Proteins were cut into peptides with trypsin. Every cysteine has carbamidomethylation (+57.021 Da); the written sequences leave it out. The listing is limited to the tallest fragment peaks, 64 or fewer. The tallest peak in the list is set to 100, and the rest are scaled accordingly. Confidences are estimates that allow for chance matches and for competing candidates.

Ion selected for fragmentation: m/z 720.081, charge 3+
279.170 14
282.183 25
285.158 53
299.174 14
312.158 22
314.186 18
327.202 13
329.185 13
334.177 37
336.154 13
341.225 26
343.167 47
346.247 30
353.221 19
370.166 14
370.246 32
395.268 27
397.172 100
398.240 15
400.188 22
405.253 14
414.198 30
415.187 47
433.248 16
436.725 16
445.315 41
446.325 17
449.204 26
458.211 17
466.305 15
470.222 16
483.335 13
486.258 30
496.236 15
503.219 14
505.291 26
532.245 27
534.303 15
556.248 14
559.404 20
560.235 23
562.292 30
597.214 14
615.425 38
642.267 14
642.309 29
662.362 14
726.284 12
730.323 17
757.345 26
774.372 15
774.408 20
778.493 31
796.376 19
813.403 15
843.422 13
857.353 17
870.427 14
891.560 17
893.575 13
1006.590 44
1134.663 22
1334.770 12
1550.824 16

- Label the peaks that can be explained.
  346.25 y(3)+, 445.32 y(4)+, 615.43 y(6)+, 778.49 y(7)+, 891.56 y(8)+, 1006.59 y(9)+, 1134.66 y(10)+, 1334.77 y(12)+, 1550.82 y(14)+, 285.16 b(3)+, 398.24 b(4)+, 370.25 a(4)+, 327.20 VNL internal, 329.19 TVQ internal, 334.18 IYG internal, 415.19 PSET internal, 433.25 YGIV internal, 449.20 DIYG internal, 642.31 PSETVQ internal

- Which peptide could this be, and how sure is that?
  1) AVNLLPSETVQDIYGIVAKK, probability 0.99